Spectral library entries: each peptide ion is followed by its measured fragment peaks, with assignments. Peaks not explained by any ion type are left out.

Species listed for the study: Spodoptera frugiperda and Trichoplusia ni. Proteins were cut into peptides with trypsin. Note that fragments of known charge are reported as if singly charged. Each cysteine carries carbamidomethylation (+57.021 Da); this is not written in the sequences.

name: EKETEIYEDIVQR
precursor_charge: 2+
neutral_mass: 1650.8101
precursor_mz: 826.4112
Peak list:
[175.1197, 10] [y1]; [240.1344, 60] [b2-H2O]; [387.1877, 20] [b3]; [515.3325, 17] [y4]; [599.2701, 13] [b5-H2O]
[759.4057, 21] [y6]; [922.4574, 100] [y7]; [1035.5468, 94] [y8]; [1164.5925, 55] [y9]; [1265.6334, 99] [y10]
[1394.6849, 77] [y11]
Probability: 0.99

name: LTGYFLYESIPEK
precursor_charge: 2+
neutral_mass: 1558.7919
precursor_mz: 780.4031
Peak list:
[120.0809, 20] [imm(F)]; [129.1019, 5] [y1-H2O]; [136.0759, 29] [imm(Y)]; [147.1136, 7] [y1]; [187.1450, 20] [a2]
[201.1233, 21] [internal SI]; [215.1387, 27] [b2]; [227.1012, 9] [internal PE]; [254.1503, 24] [b3-H2O]; [322.1396, 10] [internal TGY]
[373.2086, 100] [y3]; [573.3174, 7] [y5]; [865.4270, 30] [y7]; [978.5250, 22] [y8]; [1125.5797, 25] [y9]
[1345.6436, 7] [y11]
Probability: 0.99

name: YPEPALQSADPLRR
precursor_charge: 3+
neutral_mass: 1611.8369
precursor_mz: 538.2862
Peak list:
[136.0759, 11] [imm(Y)]; [169.0972, 1] [internal PA]; [175.1195, 4] [y1]; [199.1079, 9] [internal PE-CO]; [227.1028, 9] [internal PE]
[233.1286, 4] [a2]; [261.1232, 5] [b2]; [390.1660, 3] [b3]; [407.7314, 1] [y7^2+]; [410.2421, 1] [internal PALQ]
[524.3322, 2] [y4-NH3]; [541.3574, 34] [y4]; [603.3386, 1] [y11-H2O^2+]; [797.4227, 2] [y7-NH3]; [942.5084, 3] [y8]
[1055.6002, 5] [y9]; [1126.6381, 7] [y10]; [1206.6606, 4] [y11-NH3]; [1223.6862, 100] [y11]; [1334.7181, 11] [y12-H2O]
[1352.7296, 23] [y12]; [1431.7756, 2] [y13-H2O]; [1449.7815, 37] [y13]
Probability: 0.99

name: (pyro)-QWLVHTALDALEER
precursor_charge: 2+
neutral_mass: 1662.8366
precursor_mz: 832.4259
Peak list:
[175.1200, 7] [y1]; [237.1354, 7] [internal VH]; [304.1634, 9] [y2]; [383.2099, 18] [a3]; [411.2045, 28] [b3]
[617.3287, 26] [y5]; [647.3301, 8] [b5]; [732.3594, 6] [y6]; [748.3762, 9] [b6]; [823.9121, 7] [p-NH3^2+]
[845.4333, 18] [y7]; [916.4768, 49] [y8]; [1017.5215, 81] [y9]; [1136.5734, 40] [y10-H2O]; [1154.5771, 100] [y10]
Probability: 0.99